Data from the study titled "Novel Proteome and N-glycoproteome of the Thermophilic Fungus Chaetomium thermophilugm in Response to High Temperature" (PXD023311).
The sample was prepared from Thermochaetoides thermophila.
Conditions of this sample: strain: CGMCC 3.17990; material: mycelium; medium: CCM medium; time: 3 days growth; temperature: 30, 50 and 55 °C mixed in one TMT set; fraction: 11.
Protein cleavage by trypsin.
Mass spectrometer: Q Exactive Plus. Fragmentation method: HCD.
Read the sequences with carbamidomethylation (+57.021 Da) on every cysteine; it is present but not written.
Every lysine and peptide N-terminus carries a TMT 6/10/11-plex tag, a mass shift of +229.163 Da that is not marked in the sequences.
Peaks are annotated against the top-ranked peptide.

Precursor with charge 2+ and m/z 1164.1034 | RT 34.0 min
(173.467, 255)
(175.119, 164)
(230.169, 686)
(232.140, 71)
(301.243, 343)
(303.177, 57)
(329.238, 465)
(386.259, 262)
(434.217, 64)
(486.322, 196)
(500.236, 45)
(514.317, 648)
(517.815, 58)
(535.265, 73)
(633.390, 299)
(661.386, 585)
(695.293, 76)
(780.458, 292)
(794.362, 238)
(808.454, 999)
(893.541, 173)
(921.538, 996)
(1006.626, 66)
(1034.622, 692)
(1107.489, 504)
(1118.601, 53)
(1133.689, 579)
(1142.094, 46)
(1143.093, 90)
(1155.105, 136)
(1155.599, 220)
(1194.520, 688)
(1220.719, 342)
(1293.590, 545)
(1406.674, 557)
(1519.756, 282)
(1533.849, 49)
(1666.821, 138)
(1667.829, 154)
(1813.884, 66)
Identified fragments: 175.119 = y1 | 232.140 = y2 | 303.177 = y3 | 434.217 = y4 | 535.265 = y5 | 695.293 = y6 | 794.362 = y7 | 1107.489 = y10 | 1194.520 = y11 | 1293.590 = y12 | 1406.674 = y13 | 1519.756 = y14 | 1666.821 = y15 | 1813.884 = y16 | 329.238 = b1 | 386.259 = b2 | 514.317 = b3 | 661.386 = b4 | 808.454 = b5 | 921.538 = b6 | 1034.622 = b7 | 1133.689 = b8 | 1220.719 = b9 | 1533.849 = b12 | 301.243 = a1 | 486.322 = a3 | 633.390 = a4 | 780.458 = a5 | 893.541 = a6 | 1006.626 = a7 | 1155.105 = precursor-H2O^2+ | 1155.599 = precursor-NH3^2+ | 230.169 = tag ion | 1667.829 = y15 M+1
What it could be:
1. VGQFFIIVSPSEVCTMAGR [0.99]
Chemical formula: C101[13C]4H168N25[15N]O29S2
Theoretical neutral mass: 2326.2016 Da
Mass error: -4.0 ppm
Intensity explained: 96%
Neutral mass: 2326.192 Da
Order taken from the database: P10-E12